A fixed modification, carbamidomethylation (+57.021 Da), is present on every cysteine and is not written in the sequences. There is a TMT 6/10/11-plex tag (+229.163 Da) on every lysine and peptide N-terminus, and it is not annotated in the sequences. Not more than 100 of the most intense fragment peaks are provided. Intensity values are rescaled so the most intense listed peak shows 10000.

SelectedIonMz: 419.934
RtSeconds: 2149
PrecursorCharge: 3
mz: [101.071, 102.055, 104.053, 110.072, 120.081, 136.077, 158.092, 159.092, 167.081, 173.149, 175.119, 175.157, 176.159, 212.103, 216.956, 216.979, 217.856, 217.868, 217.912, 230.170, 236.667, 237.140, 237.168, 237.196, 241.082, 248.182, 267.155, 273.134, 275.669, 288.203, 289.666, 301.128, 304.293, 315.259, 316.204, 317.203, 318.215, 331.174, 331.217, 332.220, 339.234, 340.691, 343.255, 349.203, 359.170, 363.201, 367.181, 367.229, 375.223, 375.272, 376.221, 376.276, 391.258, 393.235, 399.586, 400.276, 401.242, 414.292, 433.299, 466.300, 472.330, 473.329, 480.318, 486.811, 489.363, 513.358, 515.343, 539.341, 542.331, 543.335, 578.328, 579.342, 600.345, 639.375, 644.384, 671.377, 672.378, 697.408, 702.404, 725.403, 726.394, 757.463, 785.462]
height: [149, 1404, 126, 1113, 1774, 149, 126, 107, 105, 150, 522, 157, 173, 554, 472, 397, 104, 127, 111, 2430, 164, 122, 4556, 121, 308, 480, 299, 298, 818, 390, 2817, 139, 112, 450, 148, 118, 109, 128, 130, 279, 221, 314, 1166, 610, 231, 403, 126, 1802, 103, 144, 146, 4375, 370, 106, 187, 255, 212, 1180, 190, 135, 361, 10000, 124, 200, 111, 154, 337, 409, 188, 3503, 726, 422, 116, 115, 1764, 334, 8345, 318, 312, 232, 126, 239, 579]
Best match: IAEELPK
Match confidence: fairly confident, 85%
Alternative assignments: LAEEIPK, doubtful, 5%
The sequence fits with Ile and with Leu.
PTMs: only the fixed ones; Formula: C52[13C]8H102N10[15N]2O16; Measured neutral mass: 1256.780 Da; Residues whose order the peaks leave open: none
Peaks accounted for (best match): 376.276 -> y1; 473.329 -> y2; 237.168 -> y2++; 343.255 -> b1; 414.292 -> b2; 543.335 -> b3; 672.378 -> b4; 785.462 -> b5; 315.259 -> a1; 515.343 -> a3; 644.384 -> a4; 757.463 -> a5; 102.055 -> E immonium; 230.170 -> intact tag

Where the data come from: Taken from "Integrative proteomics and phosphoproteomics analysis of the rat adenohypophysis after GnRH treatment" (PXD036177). The origin of the sample is Rattus norvegicus. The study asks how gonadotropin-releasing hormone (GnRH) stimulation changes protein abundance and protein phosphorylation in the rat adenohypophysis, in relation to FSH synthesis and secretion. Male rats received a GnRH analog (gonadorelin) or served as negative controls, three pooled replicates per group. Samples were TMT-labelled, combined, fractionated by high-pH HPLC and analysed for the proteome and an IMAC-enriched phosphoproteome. The sample: material: adenohypophysis; multiplexed conditions: negative control and GnRH (gonadorelin) treated. Digestion enzyme: trypsin. Which instrument and fragmentation? Q Exactive HF and HCD.